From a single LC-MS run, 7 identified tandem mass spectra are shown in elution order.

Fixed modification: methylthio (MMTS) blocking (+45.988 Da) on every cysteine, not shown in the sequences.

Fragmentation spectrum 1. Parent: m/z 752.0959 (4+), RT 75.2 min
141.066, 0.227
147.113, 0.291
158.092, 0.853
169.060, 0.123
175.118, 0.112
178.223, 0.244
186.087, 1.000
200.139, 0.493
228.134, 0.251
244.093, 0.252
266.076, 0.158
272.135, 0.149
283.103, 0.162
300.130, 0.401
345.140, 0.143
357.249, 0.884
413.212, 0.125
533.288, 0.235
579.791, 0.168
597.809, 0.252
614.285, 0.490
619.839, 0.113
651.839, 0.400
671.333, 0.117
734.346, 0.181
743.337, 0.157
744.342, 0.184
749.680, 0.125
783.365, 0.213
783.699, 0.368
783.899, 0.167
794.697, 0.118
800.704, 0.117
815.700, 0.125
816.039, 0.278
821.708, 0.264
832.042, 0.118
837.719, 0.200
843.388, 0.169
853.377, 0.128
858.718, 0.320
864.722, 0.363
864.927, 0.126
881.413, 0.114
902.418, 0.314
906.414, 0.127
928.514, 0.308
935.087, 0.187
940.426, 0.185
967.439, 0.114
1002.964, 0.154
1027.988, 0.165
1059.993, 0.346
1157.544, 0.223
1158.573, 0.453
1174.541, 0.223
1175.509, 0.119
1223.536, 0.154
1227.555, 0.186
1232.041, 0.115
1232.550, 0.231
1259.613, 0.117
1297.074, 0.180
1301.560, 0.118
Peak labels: 147.113 (y(1)), 158.092 (a(2)), 169.060 (b(2)-NH3), 186.087 (b(2)), 200.139 (internal NL-CO), 228.134 (internal NL), 244.093 (internal QD), 272.135 (a(3)), 283.103 (b(3)-NH3), 300.130 (b(3)), 345.140 (internal DTQ), 357.249 (y(3)), 413.212 (b(4)), 533.288 (y(9)++), 597.809 (y(10)++), 749.680 (y(18)+++), 783.365 (y(19)+++), 783.699 (y(19)+++ isotope), 821.708 (y(20)+++), 864.722 (y(21)+++), 864.927 (y(14)++), 902.418 (y(22)+++), 928.514 (y(8)), 940.426 (y(23)+++), 1002.964 (y(16)++), 1027.988 (y(17)-CH4SO++), 1059.993 (y(17)++), 1174.541 (y(19)++), 1223.536 (y(20)-NH3++)
Ranking:
#1 NANLEDTQNM[Oxidation]EYKQDEHSDQQLPLK selected as M+1, 0.99

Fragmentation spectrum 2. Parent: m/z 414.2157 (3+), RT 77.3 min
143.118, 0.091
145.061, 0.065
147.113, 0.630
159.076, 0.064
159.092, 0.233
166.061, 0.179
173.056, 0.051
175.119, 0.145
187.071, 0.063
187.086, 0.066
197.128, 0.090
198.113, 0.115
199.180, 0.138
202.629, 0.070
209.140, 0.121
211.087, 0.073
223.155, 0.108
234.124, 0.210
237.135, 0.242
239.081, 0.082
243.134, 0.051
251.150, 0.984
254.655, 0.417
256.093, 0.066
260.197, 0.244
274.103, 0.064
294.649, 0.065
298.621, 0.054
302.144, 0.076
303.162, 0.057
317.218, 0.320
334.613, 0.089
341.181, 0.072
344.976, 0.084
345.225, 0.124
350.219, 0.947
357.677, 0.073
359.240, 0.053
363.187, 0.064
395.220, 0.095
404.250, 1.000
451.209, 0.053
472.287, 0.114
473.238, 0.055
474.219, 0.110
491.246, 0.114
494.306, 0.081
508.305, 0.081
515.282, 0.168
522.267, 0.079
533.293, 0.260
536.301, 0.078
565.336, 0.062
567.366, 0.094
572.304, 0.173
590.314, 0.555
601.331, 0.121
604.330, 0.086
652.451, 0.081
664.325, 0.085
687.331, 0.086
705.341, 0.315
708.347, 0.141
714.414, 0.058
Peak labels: 145.061 (internal SG), 147.113 (y(1)), 159.076 (internal GE-CO), 159.092 (imm. W), 173.056 (internal N[Deamidated]G), 187.071 (internal GE), 202.629 (y(4)++), 209.140 (internal HV-CO), 223.155 (a(2)), 237.135 (internal HV), 251.150 (b(2)), 256.093 (internal GES-H2O), 260.197 (y(2)), 274.103 (internal GES), 317.218 (y(3)), 350.219 (b(3)), 404.250 (y(4)), 508.305 (a(4)), 515.282 (y(5)-H2O), 533.293 (y(5)), 536.301 (b(4)), 572.304 (y(6)-H2O), 590.314 (y(6)), 687.331 (y(7)-H2O), 705.341 (y(7)), 708.347 (b(6))
Ranking:
#1 IHVWN[Deamidated]GESGIK, 0.99

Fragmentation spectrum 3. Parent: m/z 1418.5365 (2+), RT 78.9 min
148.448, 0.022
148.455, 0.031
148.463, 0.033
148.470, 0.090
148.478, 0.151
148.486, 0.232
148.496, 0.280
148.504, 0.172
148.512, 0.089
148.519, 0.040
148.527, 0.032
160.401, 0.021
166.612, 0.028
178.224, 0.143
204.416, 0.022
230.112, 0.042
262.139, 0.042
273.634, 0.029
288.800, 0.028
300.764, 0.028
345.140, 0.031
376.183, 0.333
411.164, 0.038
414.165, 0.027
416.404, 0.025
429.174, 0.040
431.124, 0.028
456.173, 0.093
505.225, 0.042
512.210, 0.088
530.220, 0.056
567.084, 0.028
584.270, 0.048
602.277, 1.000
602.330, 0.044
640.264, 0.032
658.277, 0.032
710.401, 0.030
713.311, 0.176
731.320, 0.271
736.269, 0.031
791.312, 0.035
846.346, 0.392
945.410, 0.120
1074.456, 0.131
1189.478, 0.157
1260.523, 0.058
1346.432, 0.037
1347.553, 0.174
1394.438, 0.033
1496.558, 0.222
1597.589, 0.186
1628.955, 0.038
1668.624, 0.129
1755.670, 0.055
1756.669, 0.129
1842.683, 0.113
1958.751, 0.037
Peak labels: 230.112 (internal TQ), 262.139 (y(2)), 345.140 (internal TQD), 376.183 (y(4)), 429.174 (b(6)-H2O), 456.173 (internal PEGGD), 505.225 (y(5)), 530.220 (b(7)-H2O), 584.270 (y(6)-H2O), 602.277 (y(6)), 658.277 (b(8)-H2O), 713.311 (y(7)-H2O), 731.320 (y(7)), 791.312 (b(9)), 846.346 (y(8)), 945.410 (y(9)), 1074.456 (y(10)), 1189.478 (y(11)), 1260.523 (y(12)), 1347.553 (y(13)), 1496.558 (y(14)), 1597.589 (y(15)), 1668.624 (y(16)), 1755.670 (y(17)), 1756.669 (y(17) isotope), 1842.683 (y(18))
Ranking:
#1 GSSSGATQDSDSSATCSADEVDEPEGGDK selected as M+1, 0.99

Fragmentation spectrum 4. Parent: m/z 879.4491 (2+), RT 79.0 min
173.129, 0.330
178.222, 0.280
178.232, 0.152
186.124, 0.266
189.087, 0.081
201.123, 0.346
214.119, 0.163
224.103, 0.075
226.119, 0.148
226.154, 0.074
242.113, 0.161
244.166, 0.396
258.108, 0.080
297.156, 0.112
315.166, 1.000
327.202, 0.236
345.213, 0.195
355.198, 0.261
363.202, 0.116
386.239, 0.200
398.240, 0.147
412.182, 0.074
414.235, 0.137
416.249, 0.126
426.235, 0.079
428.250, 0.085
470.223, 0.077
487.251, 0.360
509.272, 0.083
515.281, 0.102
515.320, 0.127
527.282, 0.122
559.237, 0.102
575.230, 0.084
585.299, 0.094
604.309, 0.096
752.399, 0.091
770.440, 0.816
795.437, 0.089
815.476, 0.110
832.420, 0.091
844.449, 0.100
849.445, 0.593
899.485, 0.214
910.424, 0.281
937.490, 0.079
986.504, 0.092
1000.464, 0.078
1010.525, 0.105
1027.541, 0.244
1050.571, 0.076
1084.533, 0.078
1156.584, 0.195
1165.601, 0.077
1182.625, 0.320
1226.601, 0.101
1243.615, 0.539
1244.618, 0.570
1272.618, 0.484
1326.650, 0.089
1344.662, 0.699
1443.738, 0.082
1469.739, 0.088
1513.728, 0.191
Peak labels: 173.129 (a(2)), 186.124 (internal NV-CO), 189.087 (internal TS), 201.123 (b(2)), 214.119 (internal NV), 226.154 (y(2)-H2O), 244.166 (y(2)), 258.108 (internal EQ), 297.156 (b(3)-H2O), 315.166 (b(3)), 327.202 (y(3)-H2O), 345.213 (y(3)), 355.198 (internal PSAV), 386.239 (a(4)), 398.240 (y(4)-H2O), 414.235 (b(4)), 416.249 (y(4)), 426.235 (internal PSAVA), 428.250 (internal LNVT), 515.281 (b(5)), 515.320 (y(5)), 527.282 (internal PSAVAT), 770.440 (y(8)), 899.485 (y(9)), 1027.541 (y(10)), 1156.584 (y(11)), 1243.615 (y(12)), 1244.618 (y(12) isotope), 1326.650 (y(13)-H2O), 1344.662 (y(13)), 1443.738 (y(14))
Ranking:
#1 SLNVTSEQEPSAVATPK, 0.99

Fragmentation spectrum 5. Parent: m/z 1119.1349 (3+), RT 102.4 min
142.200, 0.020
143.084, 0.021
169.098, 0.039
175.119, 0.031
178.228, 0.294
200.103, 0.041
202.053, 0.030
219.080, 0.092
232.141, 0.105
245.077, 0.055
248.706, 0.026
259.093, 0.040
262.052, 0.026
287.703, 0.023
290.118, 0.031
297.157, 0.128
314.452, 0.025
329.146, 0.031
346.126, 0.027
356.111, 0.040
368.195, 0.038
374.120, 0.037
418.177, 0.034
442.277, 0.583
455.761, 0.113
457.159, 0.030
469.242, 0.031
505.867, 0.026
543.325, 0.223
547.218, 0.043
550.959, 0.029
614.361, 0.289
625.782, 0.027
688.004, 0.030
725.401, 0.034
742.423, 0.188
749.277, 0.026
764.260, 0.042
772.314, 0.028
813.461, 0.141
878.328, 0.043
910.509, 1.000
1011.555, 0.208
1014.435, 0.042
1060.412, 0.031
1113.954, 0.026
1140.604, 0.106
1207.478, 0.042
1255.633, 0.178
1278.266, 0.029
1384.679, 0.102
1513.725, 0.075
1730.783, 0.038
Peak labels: 169.098 (internal PA), 175.119 (y(1)), 200.103 (internal AQ), 219.080 (b(2)), 232.141 (y(2)), 245.077 (internal ED), 259.093 (internal EE), 290.118 (b(3)), 297.157 (internal PAQ), 329.146 (internal AQE), 346.126 (internal SEE), 356.111 (internal EED-H2O), 368.195 (internal PAQA), 374.120 (internal EED), 418.177 (b(4)), 442.277 (y(4)), 455.761 (y(9)++), 469.242 (internal PAQAT), 543.325 (y(5)), 547.218 (b(5)), 614.361 (y(6)), 725.401 (y(7)-NH3), 742.423 (y(7)), 749.277 (b(7)), 813.461 (y(8)), 878.328 (b(8)), 910.509 (y(9)), 1011.555 (y(10)), 1014.435 (b(10)-CH4SO), 1060.412 (b(10)-H2O), 1140.604 (y(11)), 1207.478 (b(11)), 1255.633 (y(12)), 1384.679 (y(13)), 1513.725 (y(14))
Ranking:
#1 AM[Oxidation]AQEDSESLEEDSSSEEEDETPAQATPLGR selected as M+1, 0.99

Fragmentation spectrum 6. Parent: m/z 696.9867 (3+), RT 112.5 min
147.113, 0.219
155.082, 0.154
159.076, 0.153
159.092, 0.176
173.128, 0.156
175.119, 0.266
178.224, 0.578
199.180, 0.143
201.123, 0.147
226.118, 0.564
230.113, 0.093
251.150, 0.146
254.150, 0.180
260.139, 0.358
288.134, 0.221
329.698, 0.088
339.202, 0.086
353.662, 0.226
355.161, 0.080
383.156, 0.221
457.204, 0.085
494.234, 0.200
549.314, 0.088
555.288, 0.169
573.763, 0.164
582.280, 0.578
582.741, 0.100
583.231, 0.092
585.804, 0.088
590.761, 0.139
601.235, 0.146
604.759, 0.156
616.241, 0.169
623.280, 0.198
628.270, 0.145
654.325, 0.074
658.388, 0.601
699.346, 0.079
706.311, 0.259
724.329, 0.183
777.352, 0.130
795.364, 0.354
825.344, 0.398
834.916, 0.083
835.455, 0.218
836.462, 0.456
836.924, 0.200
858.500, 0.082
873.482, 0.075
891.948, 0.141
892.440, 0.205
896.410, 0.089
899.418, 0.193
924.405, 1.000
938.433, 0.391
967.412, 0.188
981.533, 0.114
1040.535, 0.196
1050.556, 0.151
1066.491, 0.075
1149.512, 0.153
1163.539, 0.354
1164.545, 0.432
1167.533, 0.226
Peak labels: 147.113 (y(1)), 339.202 (internal PQL), 353.662 (b(7)-H2O++), 355.161 (internal EPQ), 494.234 (b(5)), 573.763 (y(10)-NH3++), 582.280 (y(10)++), 623.280 (b(6)), 706.311 (b(7)-H2O), 724.329 (b(7)), 777.352 (b(8)-H2O), 795.364 (b(8)), 825.344 (y(7)), 896.410 (a(9)), 924.405 (b(9)), 938.433 (y(8)), 1066.491 (y(9)), 1149.512 (b(11)), 1163.539 (y(10)), 1164.545 (y(10) isotope)
Ranking:
#1 HGGLEETAEPQLEASCLEK selected as M+2, 0.99

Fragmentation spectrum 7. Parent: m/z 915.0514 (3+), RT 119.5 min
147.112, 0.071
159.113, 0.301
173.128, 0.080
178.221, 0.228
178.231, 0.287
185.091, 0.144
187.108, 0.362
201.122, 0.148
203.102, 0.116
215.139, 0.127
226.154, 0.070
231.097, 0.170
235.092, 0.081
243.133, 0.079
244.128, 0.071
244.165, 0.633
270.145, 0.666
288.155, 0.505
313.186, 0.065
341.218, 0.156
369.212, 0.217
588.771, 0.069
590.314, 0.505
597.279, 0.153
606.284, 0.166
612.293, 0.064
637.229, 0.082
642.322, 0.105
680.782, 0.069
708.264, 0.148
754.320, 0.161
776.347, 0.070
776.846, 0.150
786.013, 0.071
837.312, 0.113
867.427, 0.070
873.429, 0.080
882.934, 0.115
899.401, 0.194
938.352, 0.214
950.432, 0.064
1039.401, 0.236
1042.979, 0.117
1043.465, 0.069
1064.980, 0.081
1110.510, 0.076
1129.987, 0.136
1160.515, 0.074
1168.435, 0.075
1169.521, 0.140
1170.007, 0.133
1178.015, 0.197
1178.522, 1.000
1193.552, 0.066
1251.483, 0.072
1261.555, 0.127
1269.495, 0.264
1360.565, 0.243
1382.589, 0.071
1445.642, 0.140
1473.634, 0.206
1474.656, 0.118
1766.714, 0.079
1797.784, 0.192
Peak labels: 147.112 (y(1)), 215.139 (a(2)), 226.154 (y(2)-H2O), 243.133 (b(2)), 244.165 (y(2)), 597.279 (b(10)-H2O++), 606.284 (b(10)++), 637.229 (y(5)), 642.322 (b(5)), 680.782 (b(11)++), 708.264 (y(6)), 837.312 (y(7)), 867.427 (b(7)), 938.352 (y(8)), 1039.401 (y(9)), 1110.510 (b(9)), 1168.435 (y(10)), 1193.552 (b(10)-H2O), 1251.483 (y(11)-H2O), 1269.495 (y(11)), 1360.565 (b(11)), 1382.589 (y(12)), 1445.642 (a(12)), 1473.634 (b(12))
Ranking:
#1 ELENRPQENTCITETTEACEDPK selected as M+1, 0.99

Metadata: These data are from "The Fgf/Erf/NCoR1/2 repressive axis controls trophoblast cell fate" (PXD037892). The sample was sourced from Mus musculus. The study asks how Fgf/Erk signalling inhibition in mouse trophoblast stem cells turns the repressor Erf into a partner of the NCoR1/2 co-repressor complex to drive differentiation. Flag-tagged Erf or Tbl1x was pulled down from nuclear extracts of PD0325901-treated cells and interactors were identified by mass spectrometry. These two runs are Tbl1x-3xFlag pull-downs after PD treatment. Sample conditions: strain: TSGFP trophoblast stem cell line; material: trophoblast stem cells; genotype: Tbl1x-3xFlag overexpression; treatment: PD0325901; dose: 3 µM; extract: anti-FLAG co-immunoprecipitation of nuclear extract, on-bead digest; method: Orbitrap Fusion Lumos. The peptides come from proteins digested with trypsin. MS2 fragmentation method: HCD.